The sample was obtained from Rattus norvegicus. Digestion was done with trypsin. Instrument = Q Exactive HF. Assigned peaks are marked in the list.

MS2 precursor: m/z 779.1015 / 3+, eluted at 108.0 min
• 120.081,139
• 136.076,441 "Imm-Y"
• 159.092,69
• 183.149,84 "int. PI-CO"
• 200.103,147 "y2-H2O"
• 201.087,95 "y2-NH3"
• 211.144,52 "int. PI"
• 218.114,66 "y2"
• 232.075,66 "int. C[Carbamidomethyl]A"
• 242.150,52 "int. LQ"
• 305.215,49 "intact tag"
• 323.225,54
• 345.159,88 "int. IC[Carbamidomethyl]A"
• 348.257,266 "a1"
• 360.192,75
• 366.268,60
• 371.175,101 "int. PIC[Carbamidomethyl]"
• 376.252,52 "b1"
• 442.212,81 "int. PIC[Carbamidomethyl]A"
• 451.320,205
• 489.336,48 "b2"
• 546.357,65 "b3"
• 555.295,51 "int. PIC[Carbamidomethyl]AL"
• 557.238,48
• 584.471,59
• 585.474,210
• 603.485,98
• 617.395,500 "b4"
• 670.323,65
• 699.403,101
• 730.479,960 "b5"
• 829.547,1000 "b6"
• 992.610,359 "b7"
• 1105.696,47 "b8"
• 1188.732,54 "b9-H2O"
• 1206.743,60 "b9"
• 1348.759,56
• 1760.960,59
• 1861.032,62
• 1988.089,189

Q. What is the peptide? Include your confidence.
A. [TMTpro]-ALGAIVYITEIDPIC[Carbamidomethyl]ALQA
Confidence in the match: 99%
Close rivals: none in contention

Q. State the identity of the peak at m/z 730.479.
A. Identity of m/z 730.479: b5 - the first 5 residues (ALGAI), charge 1+.

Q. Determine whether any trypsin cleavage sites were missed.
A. Zero.

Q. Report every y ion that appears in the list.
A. y2.

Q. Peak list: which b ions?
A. b1, b2, b3, b4, b5, b6, b7, b8 and b9.